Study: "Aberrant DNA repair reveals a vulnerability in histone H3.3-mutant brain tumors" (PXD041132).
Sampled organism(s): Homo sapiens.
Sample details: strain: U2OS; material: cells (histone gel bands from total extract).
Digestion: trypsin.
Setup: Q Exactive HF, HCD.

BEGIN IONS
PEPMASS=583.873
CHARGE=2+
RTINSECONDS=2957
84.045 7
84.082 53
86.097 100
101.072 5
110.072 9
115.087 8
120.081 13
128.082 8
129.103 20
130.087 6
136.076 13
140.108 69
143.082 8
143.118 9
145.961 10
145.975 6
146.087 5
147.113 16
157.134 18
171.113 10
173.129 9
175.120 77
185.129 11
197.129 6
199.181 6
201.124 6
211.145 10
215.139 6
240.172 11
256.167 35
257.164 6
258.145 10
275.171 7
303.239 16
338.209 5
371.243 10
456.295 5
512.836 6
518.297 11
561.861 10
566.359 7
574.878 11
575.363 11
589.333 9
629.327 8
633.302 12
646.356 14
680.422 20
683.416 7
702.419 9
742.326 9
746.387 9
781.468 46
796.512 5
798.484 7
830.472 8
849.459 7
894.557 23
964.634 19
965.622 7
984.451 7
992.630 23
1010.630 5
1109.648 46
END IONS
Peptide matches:
  AALLTGRLPVR - 99%
Modified residues: none | Chemical formula: C52H95N17O13 | Explained intensity: 47% | Bonds covered: 5 of 10 | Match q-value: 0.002 | Protein: Arylsulfatase A (ARSA, P15289) | Order not fixed by the main ion series: L4-R7, P9-V10
Fragment matches: y1 = 175.120, y3 = 371.243, y8^2 = 456.295, y9^2 = 512.836, b2 = 143.082, b3 = 256.167, b7 = 683.416, b8 = 796.512, b10 = 992.630, y2-NH3 = 257.164, y6-NH3 = 680.422, y7-NH3 = 781.468, y8-NH3 = 894.557, a2 = 115.087, a10 = 964.634, precursor-NH3^2 = 575.363, internal-AL-CO = 157.134, internal-AL = 185.129, internal-PV = 197.129, internal-LP = 211.145, internal-LT = 215.139, Imm-L/I = 86.097